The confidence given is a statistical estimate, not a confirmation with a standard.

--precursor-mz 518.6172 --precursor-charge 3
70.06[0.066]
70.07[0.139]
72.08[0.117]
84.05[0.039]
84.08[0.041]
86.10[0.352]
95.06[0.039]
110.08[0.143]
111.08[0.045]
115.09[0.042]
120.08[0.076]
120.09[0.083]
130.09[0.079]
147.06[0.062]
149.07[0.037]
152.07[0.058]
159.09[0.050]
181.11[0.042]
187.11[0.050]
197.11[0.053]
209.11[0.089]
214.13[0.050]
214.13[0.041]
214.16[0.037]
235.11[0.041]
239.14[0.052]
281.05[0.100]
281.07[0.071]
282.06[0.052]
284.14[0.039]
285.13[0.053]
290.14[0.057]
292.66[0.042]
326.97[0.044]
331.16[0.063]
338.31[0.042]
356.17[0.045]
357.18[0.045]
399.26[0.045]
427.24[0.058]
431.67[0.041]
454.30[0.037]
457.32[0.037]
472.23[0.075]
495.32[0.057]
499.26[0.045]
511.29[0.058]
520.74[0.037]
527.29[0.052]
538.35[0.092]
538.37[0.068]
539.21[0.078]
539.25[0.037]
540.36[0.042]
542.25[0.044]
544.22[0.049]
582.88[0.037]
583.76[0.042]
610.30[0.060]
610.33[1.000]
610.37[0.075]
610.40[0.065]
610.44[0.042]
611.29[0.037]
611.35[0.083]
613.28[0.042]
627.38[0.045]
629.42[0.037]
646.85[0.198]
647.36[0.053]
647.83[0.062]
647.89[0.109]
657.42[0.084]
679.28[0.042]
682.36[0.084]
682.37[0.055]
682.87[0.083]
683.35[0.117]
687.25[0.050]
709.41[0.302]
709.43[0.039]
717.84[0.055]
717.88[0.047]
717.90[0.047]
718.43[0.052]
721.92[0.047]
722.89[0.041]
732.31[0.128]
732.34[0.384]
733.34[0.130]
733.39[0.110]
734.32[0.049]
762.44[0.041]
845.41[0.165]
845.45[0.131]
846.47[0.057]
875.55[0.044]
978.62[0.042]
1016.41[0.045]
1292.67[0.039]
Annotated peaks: y7 732.34 | y8 845.41 | b2 214.13 | b6 610.33 | b7 709.41 | b12 1292.67 | b12²⁺ 646.85 | b13²⁺ 682.36 | b14²⁺ 717.88 | immonium P 70.06 | immonium V 72.08 | immonium L/I 86.10
Proposed peptides:
1. GRIPADVIDAFHAAT | 0.90
Mods: none
Molecular formula: C69H108N20O21
Precursor mass error: +19.3 ppm
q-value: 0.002
Protein: Nucleoid-associated protein Lsr2 (D806_059710, A0A2U9PYK6)
Position in protein: 100-114
Observed mass: 1552.830 Da
Order taken from the database: G1-R2, I3-D6, D9-H12

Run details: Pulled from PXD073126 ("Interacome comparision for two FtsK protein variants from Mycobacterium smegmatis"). Organism(s): Mycolicibacterium smegmatis MKD8. The study asks which proteins interact with mycobacterial FtsK through its unusual N-terminal extension. Full-length FtsK and an N-terminally truncated FtsK (sFtsK), each C-terminally fused to HaloTag and expressed in Mycobacterium smegmatis, were pulled down with HaloTag beads. Their interactomes were compared by LC-MS/MS in four biological replicates each. Sample conditions: material: cell lysate; genotype: N-terminally truncated FtsK-HaloTag (sFtsK-HT); time: exponential phase (OD600 about 0.8); extract: HaloTag affinity pull-down, on-bead tryptic digest. The proteins underwent trypsin digestion. Data were collected on Synapt XS.